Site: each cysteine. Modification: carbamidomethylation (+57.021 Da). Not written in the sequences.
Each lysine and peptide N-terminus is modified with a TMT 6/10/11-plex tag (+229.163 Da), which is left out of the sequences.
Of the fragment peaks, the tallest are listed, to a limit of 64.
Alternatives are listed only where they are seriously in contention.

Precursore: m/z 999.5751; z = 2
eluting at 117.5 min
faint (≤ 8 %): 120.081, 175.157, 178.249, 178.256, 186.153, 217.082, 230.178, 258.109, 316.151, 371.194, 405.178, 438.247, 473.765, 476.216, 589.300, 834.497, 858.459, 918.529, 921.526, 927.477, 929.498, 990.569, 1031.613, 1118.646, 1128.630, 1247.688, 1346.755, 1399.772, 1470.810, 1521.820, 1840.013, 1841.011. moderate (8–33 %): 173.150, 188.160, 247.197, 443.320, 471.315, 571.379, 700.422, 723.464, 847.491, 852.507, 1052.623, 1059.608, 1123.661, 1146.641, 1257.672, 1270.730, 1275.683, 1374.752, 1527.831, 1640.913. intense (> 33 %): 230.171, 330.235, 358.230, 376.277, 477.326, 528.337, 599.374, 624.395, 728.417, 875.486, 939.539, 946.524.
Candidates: {"QLGAEFALSEVFTK": "99%"}
Elemental formula: C87[13C]8H150N18[15N]2O26 | Precursor error: +5.9 ppm | Intensity explained: 92% | Source protein: Formate--tetrahydrofolate ligase 1 (fhs1, Q251P8) | Position in protein: 398-411 | Species: Desulfitobacterium hafniense | Observed mass: 1997.136 Da | Residues whose order the peaks leave open: none
Labelled peaks: imm(F) 120.081; internal-SE 217.082; cleaved tag 230.171; internal-GAE 258.109; internal-SEV 316.151; a1 330.235; b1 358.230; internal-LGAE 371.194; y1 376.277; internal-GAEF 405.178; a2 443.320; b2 471.315; y2 477.326; b3 528.337; a4 571.379; b4 599.374; y3 624.395; a5 700.422; y4 723.464; b5 728.417; y5-H2O 834.497; a6 847.491; y5 852.507; b6-NH3 858.459; b6 875.486; a7 918.529; y6-H2O 921.526; b7-NH3 929.498; y6 939.539; b7 946.524; precursor-H2O(2+) 990.569; a8 1031.613; y7 1052.623; b8 1059.608; a9 1118.646; y8 1123.661; b9-H2O 1128.630; b9 1146.641; a10 1247.688; b10-H2O 1257.672; y9 1270.730; b10 1275.683; a11 1346.755; b11 1374.752; y10 1399.772; y11 1470.810; b12 1521.820; y12 1527.831; y13 1640.913

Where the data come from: Source organism: Desulfitobacterium hafniense DCB-2. Experimental condition: strain: DCB-2; material: cells; extract: OFF-Gel peptide fraction; fraction: 02. Peptides were produced with trypsin as the protease. Run on Orbitrap Fusion Lumos, fragmented with HCD.